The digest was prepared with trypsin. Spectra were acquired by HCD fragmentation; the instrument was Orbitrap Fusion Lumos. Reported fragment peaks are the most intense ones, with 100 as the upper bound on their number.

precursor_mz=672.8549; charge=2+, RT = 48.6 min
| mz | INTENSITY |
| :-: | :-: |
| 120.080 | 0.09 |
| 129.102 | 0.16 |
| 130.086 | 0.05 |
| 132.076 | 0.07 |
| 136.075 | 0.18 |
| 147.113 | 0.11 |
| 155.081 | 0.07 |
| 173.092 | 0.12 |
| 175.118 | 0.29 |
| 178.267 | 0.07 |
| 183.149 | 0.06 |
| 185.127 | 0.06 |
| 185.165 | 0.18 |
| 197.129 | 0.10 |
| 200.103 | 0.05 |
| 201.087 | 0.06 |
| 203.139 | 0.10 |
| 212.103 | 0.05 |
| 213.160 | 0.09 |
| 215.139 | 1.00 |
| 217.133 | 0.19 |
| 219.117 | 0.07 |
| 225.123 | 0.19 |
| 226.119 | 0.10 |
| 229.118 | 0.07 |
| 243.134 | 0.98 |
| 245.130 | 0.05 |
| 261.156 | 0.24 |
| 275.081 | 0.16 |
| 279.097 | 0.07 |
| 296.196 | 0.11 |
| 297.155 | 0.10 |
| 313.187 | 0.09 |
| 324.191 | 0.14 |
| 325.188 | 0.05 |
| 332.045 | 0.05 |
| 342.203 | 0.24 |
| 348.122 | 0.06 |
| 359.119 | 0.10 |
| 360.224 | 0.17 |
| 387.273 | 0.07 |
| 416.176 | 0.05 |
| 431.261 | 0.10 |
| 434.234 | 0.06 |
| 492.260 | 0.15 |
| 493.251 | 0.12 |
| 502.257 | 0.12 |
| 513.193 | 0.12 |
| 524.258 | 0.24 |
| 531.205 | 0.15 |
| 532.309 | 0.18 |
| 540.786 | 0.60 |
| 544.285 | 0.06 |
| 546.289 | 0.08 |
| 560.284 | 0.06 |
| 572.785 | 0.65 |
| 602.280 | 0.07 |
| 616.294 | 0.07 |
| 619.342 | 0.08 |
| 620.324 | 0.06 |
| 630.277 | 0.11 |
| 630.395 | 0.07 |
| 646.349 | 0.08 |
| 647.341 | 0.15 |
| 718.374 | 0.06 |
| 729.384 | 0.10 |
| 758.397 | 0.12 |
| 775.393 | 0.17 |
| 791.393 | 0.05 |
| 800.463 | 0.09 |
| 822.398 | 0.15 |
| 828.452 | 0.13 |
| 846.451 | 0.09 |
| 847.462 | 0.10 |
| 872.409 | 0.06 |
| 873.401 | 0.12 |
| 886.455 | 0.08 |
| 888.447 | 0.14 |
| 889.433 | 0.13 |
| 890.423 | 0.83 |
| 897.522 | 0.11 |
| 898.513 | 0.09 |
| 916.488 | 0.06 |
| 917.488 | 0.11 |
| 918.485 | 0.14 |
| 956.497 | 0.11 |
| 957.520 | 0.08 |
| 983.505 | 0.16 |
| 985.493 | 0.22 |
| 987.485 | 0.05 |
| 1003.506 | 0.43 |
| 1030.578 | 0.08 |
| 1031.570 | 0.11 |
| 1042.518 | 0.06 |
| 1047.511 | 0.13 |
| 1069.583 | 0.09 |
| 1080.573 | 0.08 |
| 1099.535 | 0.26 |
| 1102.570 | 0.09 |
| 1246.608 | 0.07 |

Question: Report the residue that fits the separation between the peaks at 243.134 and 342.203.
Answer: The observed gap, 99.069, agrees with the residue mass of valine (V), 99.068.

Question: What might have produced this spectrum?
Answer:
1) ELVLN[+0.9840]GADTAVNK (99%)

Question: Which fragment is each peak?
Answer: a2 = 215.139, b2 = 243.134, y9 = 890.423, y10 = 1003.506, y2 = 261.156, b3 = 342.203, b10 = 985.493, b2-H2O = 225.123, y5 = 532.309, y3 = 360.224, y8 = 775.393, y1-H2O = 129.102, y6 = 647.341, b3-H2O = 324.191, y10-H2O²⁺ = 493.251, y10²⁺ = 502.257, y9-NH3 = 873.401, y1 = 147.113, y4 = 431.261, internal-N[+0.9840]GAD = 359.119, y11 = 1102.570, y9-H2O = 872.409, y7 = 718.374, y1-NH3 = 130.086

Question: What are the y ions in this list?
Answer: y1, y2, y3, y4, y5, y6, y7, y8, y9, y10 and y11.

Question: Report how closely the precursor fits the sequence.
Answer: Error in ppm: +1.5 (calculated m/z 672.8539).

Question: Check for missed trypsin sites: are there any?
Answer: No missed sites.

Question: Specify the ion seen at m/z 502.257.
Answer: The m/z 502.257 peak is y10²⁺, meaning the last 10 residues (LNGADTAVNK), charge 2+.